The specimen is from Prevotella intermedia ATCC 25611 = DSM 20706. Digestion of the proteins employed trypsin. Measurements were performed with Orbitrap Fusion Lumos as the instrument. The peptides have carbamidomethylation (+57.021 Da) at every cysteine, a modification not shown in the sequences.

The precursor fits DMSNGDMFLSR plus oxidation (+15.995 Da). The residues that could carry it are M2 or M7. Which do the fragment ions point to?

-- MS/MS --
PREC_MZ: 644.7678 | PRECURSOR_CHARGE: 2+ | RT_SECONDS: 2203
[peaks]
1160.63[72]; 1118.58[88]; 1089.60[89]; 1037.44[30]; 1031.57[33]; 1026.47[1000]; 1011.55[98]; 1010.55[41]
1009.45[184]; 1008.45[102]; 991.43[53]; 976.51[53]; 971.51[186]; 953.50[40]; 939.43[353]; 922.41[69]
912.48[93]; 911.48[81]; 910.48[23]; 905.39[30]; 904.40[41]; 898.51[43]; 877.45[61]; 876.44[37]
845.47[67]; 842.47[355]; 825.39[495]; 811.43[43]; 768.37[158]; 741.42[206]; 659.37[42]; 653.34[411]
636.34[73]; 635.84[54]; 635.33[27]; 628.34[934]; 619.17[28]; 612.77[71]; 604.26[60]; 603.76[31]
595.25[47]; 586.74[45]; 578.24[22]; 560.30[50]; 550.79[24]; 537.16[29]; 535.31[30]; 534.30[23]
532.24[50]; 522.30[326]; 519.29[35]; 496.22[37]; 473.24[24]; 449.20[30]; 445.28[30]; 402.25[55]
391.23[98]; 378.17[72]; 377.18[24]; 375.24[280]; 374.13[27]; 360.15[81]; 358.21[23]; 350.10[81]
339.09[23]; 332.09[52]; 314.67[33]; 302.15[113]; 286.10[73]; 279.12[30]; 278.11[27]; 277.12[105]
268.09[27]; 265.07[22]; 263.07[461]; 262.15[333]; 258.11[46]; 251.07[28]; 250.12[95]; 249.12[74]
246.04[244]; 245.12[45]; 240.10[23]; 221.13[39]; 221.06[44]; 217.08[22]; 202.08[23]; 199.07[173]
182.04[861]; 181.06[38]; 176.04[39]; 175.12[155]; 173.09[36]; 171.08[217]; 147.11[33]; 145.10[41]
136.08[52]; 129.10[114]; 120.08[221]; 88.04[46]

It is on M2, making the peptide DM(ox)SNGDMFLSR. Ion(s) b_2 at 263.07, y_7 at 825.39 and y_9 at 1026.47: match for M2, no match for M7.

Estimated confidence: very high, 99%
Peaks accounted for: 175.12 y_1; 262.15 y_2; 375.24 y_3; 522.30 y_4; 653.34 y_5; 768.37 y_6; 825.39 y_7; 939.43 y_8; 1026.47 y_9; 263.07 b_2; 350.10 b_3; 245.12 y_2-NH3; 358.21 y_3-NH3; 635.33 y_5-H2O; 922.41 y_8-NH3; 1008.45 y_9-H2O; 1009.45 y_9-NH3; 578.24 y_10-H2O^2+; 199.07 b_2-CH4SO; 286.10 b_3-CH4SO; 332.09 b_3-H2O; 619.17 b_6-NH3; 88.04 a_1; 612.77 prec-CH4SO^2+; 202.08 int. SN; 279.12 int. MF; 374.13 int. SNGD; 120.08 imm(F)